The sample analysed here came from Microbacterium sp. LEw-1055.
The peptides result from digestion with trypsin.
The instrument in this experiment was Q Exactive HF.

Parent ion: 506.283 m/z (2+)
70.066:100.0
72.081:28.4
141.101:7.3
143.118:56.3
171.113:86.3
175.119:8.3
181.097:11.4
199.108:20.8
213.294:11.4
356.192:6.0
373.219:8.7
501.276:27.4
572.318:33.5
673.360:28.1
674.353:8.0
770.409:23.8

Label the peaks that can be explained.
y1 at 175.12 | y3 at 373.22 | y5 at 501.28 | y6 at 572.32 | y7 at 673.36 | y8 at 770.41 | b2 at 171.11 | y3-NH3 at 356.19 | a2 at 143.12 | internal PT-H2O at 181.10 | internal PT at 199.11 | immonium P at 70.07 | immonium V at 72.08

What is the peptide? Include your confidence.
AVAPTAGAPTR (confidence 99%)